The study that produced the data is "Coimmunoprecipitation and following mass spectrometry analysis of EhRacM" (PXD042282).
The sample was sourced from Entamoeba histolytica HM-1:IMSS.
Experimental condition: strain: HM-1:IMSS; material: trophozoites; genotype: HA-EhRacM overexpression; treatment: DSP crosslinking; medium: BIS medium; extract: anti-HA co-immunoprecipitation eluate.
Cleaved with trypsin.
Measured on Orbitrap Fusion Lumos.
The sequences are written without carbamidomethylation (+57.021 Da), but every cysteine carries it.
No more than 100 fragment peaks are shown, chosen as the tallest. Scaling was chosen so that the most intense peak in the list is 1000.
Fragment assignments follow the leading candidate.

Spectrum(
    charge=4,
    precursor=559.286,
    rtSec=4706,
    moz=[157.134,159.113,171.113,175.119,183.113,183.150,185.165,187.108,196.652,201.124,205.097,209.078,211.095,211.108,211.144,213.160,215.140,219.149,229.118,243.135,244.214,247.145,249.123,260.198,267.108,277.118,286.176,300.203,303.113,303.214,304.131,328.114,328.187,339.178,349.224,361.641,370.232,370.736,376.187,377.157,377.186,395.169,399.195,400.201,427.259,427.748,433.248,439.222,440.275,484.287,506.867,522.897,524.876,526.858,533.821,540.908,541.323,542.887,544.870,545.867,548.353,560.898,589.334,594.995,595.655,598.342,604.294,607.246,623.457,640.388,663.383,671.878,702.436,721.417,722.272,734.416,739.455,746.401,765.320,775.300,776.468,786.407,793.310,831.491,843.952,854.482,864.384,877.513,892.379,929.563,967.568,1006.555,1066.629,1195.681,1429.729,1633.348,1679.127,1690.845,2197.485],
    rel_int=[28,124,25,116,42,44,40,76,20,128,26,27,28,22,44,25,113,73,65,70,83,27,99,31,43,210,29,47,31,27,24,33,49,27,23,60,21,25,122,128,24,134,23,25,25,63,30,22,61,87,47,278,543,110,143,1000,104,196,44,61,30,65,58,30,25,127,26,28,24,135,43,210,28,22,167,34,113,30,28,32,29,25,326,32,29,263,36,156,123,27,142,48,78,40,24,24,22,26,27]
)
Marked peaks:
mz,ion
175.119,y1 +R
303.214,y2 +K
440.275,y3 +H
541.323,y4 +T
640.388,y5 +V
739.455,y6 +V
370.232,y6^2
854.482,y7 +D
427.748,y7^2
967.568,y8 +I
484.287,y8^2
1066.629,y9 +V
533.821,y9^2
1195.681,y10 +E
598.342,y10^2
671.878,y11^2 +F
721.417,y12^2 +V
267.108,b2 +HE
395.169,b3 +Q
607.246,b5 +PD
304.131,b5^2
722.272,b6 +D
361.641,b6^2
793.310,b7 +A
892.379,b8 +V
589.334,y10-H2O^2
377.157,b3-H2O
775.300,b7-H2O
765.320,a7
864.384,a8
328.114,PDD internal
328.187,VID internal
376.187,VFE internal
Call: HEQPDDAVFEVIDVVTHKR - almost certain
Mods: none
Calculated monoisotopic mass: 2233.1127 Da
Explained intensity: 39%
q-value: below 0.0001
Protein match: Glycosyltransferase, putative (EHI_085980, C4M353)
Location: 715-733
Precursor neutral mass: 2233.115 Da
Order taken from the database: H1-E2, P4-D5